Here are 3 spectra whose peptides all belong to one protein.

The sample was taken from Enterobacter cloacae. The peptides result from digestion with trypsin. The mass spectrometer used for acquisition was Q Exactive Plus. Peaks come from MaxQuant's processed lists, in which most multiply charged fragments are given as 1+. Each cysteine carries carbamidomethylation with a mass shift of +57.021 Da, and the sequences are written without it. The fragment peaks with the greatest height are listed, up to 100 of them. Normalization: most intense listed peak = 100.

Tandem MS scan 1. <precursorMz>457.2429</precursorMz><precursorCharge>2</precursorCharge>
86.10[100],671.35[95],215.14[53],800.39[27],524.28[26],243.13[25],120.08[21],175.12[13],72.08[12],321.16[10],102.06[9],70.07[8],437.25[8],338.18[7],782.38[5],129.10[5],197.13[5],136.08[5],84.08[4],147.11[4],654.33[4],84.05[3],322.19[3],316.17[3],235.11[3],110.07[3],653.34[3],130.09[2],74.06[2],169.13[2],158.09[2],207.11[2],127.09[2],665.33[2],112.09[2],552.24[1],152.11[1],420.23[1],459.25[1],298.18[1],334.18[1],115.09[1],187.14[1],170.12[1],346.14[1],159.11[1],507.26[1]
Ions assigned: {"175.12": "y1 +R", "338.18": "y2 +Y", "437.25": "y3 +V", "524.28": "y4 +S", "671.35": "y5 +F", "800.39": "y6 +E", "243.13": "b2 +LE", "158.09": "y1-NH3", "321.16": "y2-NH3", "420.23": "y3-NH3", "507.26": "y4-NH3", "653.34": "y5-H2O", "654.33": "y5-NH3", "782.38": "y6-H2O", "215.14": "a2", "207.11": "FS-CO internal", "235.11": "FS internal", "316.17": "FSV-H2O internal", "334.18": "FSV internal", "72.08": "immonium V", "84.05": "immonium E-H2O", "86.10": "immonium L/I", "102.06": "immonium E", "112.09": "immonium R-NH3", "120.08": "immonium F", "136.08": "immonium Y"}
Assignment: LEFSVYR [very strong]

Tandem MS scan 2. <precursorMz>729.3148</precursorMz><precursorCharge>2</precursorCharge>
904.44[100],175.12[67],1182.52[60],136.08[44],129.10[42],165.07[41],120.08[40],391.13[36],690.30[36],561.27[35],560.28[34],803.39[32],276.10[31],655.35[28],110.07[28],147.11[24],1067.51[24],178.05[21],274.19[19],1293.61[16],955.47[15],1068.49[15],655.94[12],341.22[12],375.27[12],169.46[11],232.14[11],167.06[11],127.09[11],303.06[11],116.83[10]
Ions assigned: {"175.12": "y1 +R", "232.14": "y2 +G", "561.27": "y5 +AEE", "690.30": "y6 +E", "803.39": "y7 +L", "904.44": "y8 +T", "1067.51": "y9 +Y", "1182.52": "y10 +D", "276.10": "b2 +M(+15.99)Q", "391.13": "b3 +D", "136.08": "immonium Y"}
Assignment: M(+15.99)QDYTLEAEEGR [very strong]

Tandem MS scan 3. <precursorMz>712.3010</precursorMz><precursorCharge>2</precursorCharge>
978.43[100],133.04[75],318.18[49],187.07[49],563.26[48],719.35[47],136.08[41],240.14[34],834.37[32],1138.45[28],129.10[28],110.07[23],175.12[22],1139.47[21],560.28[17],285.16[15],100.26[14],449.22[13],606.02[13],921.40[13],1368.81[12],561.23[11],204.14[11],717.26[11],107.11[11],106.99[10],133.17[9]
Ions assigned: {"204.14": "y2 +GK", "318.18": "y3 +N", "449.22": "y4 +M", "563.26": "y5 +N", "719.35": "y7 +GV", "834.37": "y8 +D", "921.40": "y9 +S", "978.43": "y10 +G", "1138.45": "y11 +C", "187.07": "b2 +EG", "129.10": "y1-H2O", "561.23": "y11-NH3++", "133.04": "immonium C(cam)"}
Assignment: EGVCGSDGVNMNGK [very strong]

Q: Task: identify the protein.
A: Succinate dehydrogenase iron-sulfur subunit (sdhB, A0A7H8UKA4).

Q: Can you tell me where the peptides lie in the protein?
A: LEFSVYR (3-9), MQDYTLEAEEGR (20-31), EGVCGSDGVNMNGK (57-70).

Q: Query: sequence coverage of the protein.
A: 14% (33 of 238 residues).